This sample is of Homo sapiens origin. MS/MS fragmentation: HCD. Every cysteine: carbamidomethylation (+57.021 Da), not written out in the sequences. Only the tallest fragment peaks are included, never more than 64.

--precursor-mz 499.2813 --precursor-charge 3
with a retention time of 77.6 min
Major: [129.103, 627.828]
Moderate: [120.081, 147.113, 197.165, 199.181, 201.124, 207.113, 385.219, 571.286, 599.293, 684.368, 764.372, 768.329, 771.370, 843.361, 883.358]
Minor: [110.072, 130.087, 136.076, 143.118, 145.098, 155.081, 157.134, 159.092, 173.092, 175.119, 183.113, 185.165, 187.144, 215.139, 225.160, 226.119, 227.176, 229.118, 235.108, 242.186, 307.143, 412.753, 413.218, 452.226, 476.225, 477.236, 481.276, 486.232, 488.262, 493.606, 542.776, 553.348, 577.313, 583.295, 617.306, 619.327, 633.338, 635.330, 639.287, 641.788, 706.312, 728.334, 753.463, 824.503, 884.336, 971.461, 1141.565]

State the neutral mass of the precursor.
First m/z − 1.00728, then × 3: 1494.822 Da.

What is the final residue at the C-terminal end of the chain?
It is arginine (R).

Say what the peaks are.
627.828  y_10++
120.081  immonium F
684.368  y_11++
843.361  y_6
571.286  y_9++
599.293  y_4
175.119  y_1
493.606  precursor-NH3+++
136.076  immonium Y
452.226  y_3
728.334  y_5
486.232  y_7++
971.461  y_7
242.186  b_2
1141.565  y_9
225.160  b_2-NH3
542.776  y_8++

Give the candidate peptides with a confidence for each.
KIIGLKDEFYNR
Assignment confidence: high

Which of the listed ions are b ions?
b2.

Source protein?
Serine/threonine-protein phosphatase 4 regulatory subunit 3A (PPP4R3A, Q6IN85), residues 561 to 572.

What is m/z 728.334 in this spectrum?
The peak at m/z 728.334 belongs to y_5, i.e. the last 5 residues (EFYNR), charge 1+.

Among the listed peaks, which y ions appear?
y1, y3, y4, y5, y6, y7, y8, y9, y10 and y11.